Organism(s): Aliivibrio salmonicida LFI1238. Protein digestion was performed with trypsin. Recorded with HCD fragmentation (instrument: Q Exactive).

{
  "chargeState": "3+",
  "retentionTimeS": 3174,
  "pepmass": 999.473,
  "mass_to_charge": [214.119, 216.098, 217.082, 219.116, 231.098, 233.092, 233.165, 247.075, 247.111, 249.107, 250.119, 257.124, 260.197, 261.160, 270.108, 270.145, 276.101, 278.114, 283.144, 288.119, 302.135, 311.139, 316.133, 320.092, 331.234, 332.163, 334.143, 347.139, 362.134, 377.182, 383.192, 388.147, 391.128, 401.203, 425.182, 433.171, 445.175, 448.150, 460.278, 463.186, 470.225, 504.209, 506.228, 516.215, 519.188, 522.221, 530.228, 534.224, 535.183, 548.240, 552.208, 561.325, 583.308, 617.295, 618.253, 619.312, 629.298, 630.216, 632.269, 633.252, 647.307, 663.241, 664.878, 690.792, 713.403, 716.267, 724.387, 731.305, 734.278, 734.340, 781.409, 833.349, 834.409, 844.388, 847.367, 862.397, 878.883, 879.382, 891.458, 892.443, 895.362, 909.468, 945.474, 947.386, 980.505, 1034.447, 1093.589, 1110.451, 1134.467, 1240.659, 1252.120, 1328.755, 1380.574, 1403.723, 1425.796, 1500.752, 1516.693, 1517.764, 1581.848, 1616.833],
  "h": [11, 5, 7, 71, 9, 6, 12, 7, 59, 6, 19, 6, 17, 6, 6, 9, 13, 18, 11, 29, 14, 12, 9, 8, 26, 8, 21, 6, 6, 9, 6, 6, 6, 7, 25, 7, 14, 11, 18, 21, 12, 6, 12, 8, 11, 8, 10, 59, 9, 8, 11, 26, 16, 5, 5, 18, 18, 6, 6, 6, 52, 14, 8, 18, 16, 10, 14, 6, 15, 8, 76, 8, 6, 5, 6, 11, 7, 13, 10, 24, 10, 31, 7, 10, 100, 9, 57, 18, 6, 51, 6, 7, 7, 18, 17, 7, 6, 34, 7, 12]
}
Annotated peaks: y2 +LK at 260.197 | y3 +A at 331.234 | y4 +E at 460.278 | y5 +T at 561.325 | y6 +Y at 724.387 | y7 +G at 781.409 | y8 +Q at 909.468 | y9 +A at 980.505 | y10 +I at 1093.589 | y11 +F at 1240.659 | y12 +Y at 1403.723 | y13 +N at 1517.764 | y14 +V at 1616.833 | b2 +M(ox)V at 247.111 | b3 +S at 334.143 | b4 +E at 463.186 | b5 +A at 534.224 | b6 +I at 647.307 | b7 +S at 734.340 | b8 +Q at 862.397 | b10 +GD at 1034.447 | b13 +M(ox)QA at 1380.574 | y8-H2O at 891.458 | y8-NH3 at 892.443 | b3-CH4SO at 270.145 | b3-H2O at 316.133 | b4-H2O at 445.175 | b5-CH4SO at 470.225 | b5-H2O at 516.215 | b6-CH4SO at 583.308 | b6-H2O at 629.298 | b8-H2O at 844.388 | a2 at 219.116 | a5 at 506.228 | a6 at 619.312 | a8 at 834.409 | int VN at 214.119 | int SQ at 216.098 | int SE at 217.082 | int TE at 231.098 | int FI-CO at 233.165 | int NY-CO at 250.119 | int AQG at 257.124 | int FI at 261.160 | int SEA-H2O at 270.108 | int M(ox)Q at 276.101 | int NY at 278.114 | int YF-CO at 283.144 | int SEA at 288.119 | int TEA at 302.135 | int YF at 311.139 | int GDM(ox) at 320.092 | int M(ox)QA at 347.139 | int VNY at 377.182 | int SQGD at 388.147 | int DM(ox)Q at 391.128 | int SEAI at 401.203 | int NYF at 425.182 | int QGDM(ox) at 448.150
ID: M(ox)VSEAISQGDM(ox)QAVNYFIAQGYTEALK
Confidence: 0.99
Other possibilities: none
Molecular formula: C130H202N32O45S2
Share of listed intensity explained: 77%
Bonds covered: 21 of 26
Protein: Protein QmcA (VSAL_II0280, B6EQQ6)
Taxon: Aliivibrio salmonicida
Precursor neutral mass: 2995.397 Da